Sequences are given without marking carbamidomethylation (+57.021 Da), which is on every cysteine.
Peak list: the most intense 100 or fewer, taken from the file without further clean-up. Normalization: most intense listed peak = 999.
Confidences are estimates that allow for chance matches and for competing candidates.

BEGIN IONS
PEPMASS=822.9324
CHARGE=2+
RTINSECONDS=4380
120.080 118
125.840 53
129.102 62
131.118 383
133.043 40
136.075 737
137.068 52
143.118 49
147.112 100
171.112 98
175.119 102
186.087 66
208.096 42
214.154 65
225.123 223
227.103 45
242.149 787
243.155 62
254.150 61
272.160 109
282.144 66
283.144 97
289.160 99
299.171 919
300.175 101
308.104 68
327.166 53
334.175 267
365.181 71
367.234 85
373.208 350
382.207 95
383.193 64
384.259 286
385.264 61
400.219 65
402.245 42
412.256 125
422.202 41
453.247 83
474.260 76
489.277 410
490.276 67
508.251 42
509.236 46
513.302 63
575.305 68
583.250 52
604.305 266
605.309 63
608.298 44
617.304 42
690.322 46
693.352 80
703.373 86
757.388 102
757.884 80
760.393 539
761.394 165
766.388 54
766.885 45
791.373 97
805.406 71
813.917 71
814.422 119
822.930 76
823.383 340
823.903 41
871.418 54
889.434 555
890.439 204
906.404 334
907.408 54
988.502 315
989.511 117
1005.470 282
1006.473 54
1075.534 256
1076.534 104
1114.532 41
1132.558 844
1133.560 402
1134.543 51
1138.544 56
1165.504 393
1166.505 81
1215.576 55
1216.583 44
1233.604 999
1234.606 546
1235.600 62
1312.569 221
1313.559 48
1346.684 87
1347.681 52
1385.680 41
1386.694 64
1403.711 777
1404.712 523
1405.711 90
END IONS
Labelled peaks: 175.119 (y1+ +R), 289.160 (y2+ +N), 402.245 (y3+ +L), 489.277 (y4+ +S), 604.305 (y5+ +D), 703.373 (y6+ +V), 760.393 (y7+ +G), 889.434 (y8+ +E), 988.502 (y9+ +V), 1075.534 (y10+ +S), 1132.558 (y11+ +G), 1233.604 (y12+ +T), 617.304 (y12++), 1346.684 (y13+ +L), 1403.711 (y14+ +G), 766.388 (y15++ +Q), 242.149 (b2+ +LQ), 299.171 (b3+ +G), 412.256 (b4+ +L), 513.302 (b5+ +T), 871.418 (y8-H2O+), 608.298 (y12-H2O++), 1386.694 (y14-NH3+), 693.352 (y14-H2O++), 757.388 (y15-H2O++), 225.123 (b2-NH3+), 282.144 (b3-NH3+), 214.154 (a2+), 384.259 (a4+), 813.917 (precursor-H2O++), 814.422 (precursor-NH3++), 822.930 (precursor++), 186.087 (internal QG), 254.150 (internal GLT-H2O), 272.160 (internal GLT), 400.219 (internal QGLT), 243.155 (b2+ M+1), 300.175 (b3+ M+1), 385.264 (a4+ M+1), 490.276 (y4+ M+1), 605.309 (y5+ M+1), 757.884 (y15-H2O++ M+1), 761.394 (y7+ M+1), 766.885 (y15++ M+1), 890.439 (y8+ M+1), 989.511 (y9+ M+1), 1076.534 (y10+ M+1), 1133.560 (y11+ M+1), 1234.606 (y12+ M+1), 1235.600 (y12+ M+2), 1347.681 (y13+ M+1), 1404.712 (y14+ M+1), 1405.711 (y14+ M+2)
Potential peptides:
1) LQGLTGSVEGVDSLNR (confidence 0.99)
Elemental formula: C68H117N21O26 | Theoretical neutral mass: 1643.8479 Da | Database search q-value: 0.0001 | Observed mass: 1643.850 Da | Order taken from the database: none
Further peaks fit a co-eluting peptide: LGYFCVDTDTTPEK [z=2] - 147.112 (y1+), 171.112 (b2+), 334.175 (b3+), 373.208 (y3+), 575.305 (y5+), 791.373 (y7+), 906.404 (y8+), 1005.470 (y9+), 1165.504 (y10+), 1312.569 (y11+)

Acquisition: The analysed material came from Marchantia polymorpha. Experimental condition: run type: fraction series; material: thallus with rhizoids; pooled conditions: Tak-1, Tak-2, Mpfer-1, Mpmri-1; extract: strong cation exchange fractionation; fraction: SCX fraction 5. Proteins were digested with trypsin. The mass spectrometer used was Q Exactive Plus, with HCD as the fragmentation method.